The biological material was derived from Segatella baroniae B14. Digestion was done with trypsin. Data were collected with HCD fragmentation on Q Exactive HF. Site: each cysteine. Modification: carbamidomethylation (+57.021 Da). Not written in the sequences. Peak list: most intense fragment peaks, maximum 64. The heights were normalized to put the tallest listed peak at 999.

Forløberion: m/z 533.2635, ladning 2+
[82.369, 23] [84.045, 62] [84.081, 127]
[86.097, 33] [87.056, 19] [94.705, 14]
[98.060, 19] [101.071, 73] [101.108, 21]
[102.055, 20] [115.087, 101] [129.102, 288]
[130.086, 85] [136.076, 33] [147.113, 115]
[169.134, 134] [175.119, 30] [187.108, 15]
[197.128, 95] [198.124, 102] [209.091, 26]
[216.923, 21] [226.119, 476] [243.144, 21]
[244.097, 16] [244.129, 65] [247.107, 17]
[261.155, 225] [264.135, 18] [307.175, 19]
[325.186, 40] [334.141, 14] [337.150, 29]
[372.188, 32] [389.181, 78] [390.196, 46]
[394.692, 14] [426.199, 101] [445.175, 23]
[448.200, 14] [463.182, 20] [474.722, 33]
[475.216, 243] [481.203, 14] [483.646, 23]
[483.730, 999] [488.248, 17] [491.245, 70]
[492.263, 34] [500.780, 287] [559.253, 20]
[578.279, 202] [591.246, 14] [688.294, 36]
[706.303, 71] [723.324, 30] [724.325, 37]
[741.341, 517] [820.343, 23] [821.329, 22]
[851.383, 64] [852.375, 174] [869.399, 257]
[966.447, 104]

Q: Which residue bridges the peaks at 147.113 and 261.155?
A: The spacing comes out at 114.042. That corresponds to asparagine (N), residue mass 114.043.

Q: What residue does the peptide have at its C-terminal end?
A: That is lysine (K).

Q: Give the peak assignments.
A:
84.045	immonium E-18
84.081	immonium K-17
87.056	immonium N
101.071	immonium Q
101.108	immonium K
102.055	immonium E
129.102	y1-18
130.086	y1-17
136.076	immonium Y
147.113	y1
169.134	a2
197.128	b2
198.124	internal PQ-28
226.119	internal PQ
243.144	y2-18
244.129	y2-17
261.155	y2
307.175	b3-18
325.186	b3
372.188	y3-18
389.181	internal PQY
390.196	y3
426.199	y7-18^2+
474.722	y8-18^2+
475.216	y8-17^2+
483.730	y8^2+
488.248	b4
491.245	y4
578.279	y5
706.303	internal PQYSTE
723.324	y6-18
741.341	y6
851.383	y7-18
852.375	y7-17
869.399	y7
966.447	y8

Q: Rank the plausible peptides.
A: VPQYSTENK
Confidence: almost certain